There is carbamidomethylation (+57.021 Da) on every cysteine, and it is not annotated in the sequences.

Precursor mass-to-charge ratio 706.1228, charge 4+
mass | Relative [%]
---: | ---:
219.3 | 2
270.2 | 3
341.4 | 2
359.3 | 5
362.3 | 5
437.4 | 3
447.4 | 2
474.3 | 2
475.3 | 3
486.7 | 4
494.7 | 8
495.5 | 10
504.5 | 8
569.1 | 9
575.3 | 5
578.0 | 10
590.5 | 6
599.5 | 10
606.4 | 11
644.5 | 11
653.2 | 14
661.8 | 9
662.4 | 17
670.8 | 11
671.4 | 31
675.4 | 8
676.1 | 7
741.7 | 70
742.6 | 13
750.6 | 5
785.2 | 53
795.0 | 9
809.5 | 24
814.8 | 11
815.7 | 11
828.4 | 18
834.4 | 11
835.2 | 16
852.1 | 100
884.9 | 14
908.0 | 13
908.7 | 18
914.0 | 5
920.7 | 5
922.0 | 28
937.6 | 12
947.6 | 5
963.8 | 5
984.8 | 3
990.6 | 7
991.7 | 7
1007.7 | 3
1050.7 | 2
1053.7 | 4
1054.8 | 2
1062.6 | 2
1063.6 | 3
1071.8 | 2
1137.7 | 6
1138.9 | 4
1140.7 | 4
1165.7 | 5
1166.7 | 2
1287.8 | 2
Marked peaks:
m/z 359.3: y3
m/z 606.4: y5
m/z 947.6: y8
m/z 474.3: y8++
m/z 1062.6: y9
m/z 1287.8: y11
m/z 644.5: y11++
m/z 741.7: y13++
m/z 494.7: y13+++
m/z 785.2: y14++
m/z 834.4: y15++
m/z 908.0: y16++
m/z 795.0: y21+++
m/z 884.9: y24+++
m/z 1007.7: b9
m/z 504.5: b9++
m/z 578.0: b10++
m/z 670.8: b12++
m/z 675.4: b6-H2O
m/z 990.6: b9-NH3
m/z 1137.7: b10-NH3
m/z 661.8: b12-H2O++ or y18-H2O+++
Best hit: [+42.0106]-QVAVRPQSVFVSPPPKDNNLSCALR
Estimated confidence: likely
Lower-ranked matches: none in contention
Observed mass: 2820.462 Da

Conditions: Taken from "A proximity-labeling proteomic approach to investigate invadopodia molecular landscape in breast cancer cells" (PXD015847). Sample organism: Homo sapiens. Conditions of this sample: strain: MDA-MB-231; material: cells; extract: avidin pulldown of biotinylated proteins. The digest was prepared with trypsin. Instrument for these spectra: LTQ Orbitrap Velos. The fragment scans are low resolution (about ±0.5 m/z).